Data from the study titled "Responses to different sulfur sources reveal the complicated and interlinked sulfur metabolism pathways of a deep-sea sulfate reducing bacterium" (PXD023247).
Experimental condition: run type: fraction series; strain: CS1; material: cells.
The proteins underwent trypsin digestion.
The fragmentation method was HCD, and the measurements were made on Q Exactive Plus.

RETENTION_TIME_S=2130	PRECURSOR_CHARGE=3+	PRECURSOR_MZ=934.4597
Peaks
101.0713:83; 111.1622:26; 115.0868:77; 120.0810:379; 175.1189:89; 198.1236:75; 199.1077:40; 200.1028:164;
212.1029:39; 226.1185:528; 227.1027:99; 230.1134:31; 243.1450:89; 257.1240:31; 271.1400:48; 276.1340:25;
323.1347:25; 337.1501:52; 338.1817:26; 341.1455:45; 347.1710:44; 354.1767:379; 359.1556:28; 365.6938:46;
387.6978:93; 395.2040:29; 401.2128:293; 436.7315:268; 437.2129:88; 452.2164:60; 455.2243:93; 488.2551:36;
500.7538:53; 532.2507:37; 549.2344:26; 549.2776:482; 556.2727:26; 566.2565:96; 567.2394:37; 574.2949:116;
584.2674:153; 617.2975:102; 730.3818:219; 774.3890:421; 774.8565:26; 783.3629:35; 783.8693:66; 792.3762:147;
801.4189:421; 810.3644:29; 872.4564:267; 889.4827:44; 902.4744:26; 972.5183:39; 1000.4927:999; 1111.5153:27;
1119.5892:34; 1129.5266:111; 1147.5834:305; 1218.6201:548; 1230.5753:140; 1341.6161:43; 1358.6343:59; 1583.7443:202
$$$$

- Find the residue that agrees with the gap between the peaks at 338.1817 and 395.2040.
  They sit 57.0223 apart, and that matches glycine (G) (residue mass 57.0215).

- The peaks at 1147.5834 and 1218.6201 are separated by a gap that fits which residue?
  The two peaks differ by 71.0367; this matches alanine (A), residue mass 71.0371.

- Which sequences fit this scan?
  (+229.16)-EEELAAQFAPQQTEPEPQPGGYR (very high, 99%)

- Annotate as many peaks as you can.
  175.1189: y1
338.1817: y2
395.2040: y3
549.2776: y5
774.3890: y7
387.6978: y7²⁺
1000.4927: y9
1129.5266: y10
1230.5753: y11
1358.6343: y12
1583.7443: y14
792.3762: y14²⁺
488.2551: b2
617.2975: b3
730.3818: b4
801.4189: b5
872.4564: b6
1147.5834: b8
1218.6201: b9
532.2507: y5-NH3
1111.5153: y10-H2O
1341.6161: y12-NH3
783.3629: y14-H2O²⁺
783.8693: y14-NH3²⁺
1119.5892: a8
198.1236: int. PQ-CO
199.1077: int. EP-CO
200.1028: int. AQ
212.1029: int. PGG
226.1185: int. PQ
227.1027: int. EP
230.1134: int. QT
257.1240: int. QQ
271.1400: int. AAQ
276.1340: int. QF
341.1455: int. QTE-H2O
347.1710: int. AQF
354.1767: int. PQQ
359.1556: int. QTE
437.2129: int. PQPGG
452.2164: int. PEPQ
455.2243: int. PQQT
584.2674: int. PQQTE
101.0713: Imm-Q
120.0810: Imm-F

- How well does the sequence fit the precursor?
  The error is +2.3 ppm relative to the theoretical m/z of 934.4575.

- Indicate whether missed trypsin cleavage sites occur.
  None present.

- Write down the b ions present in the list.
  b2, b3, b4, b5, b6, b8 and b9.

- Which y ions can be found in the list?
  y1, y2, y3, y5, y7, y9, y10, y11, y12 and y14.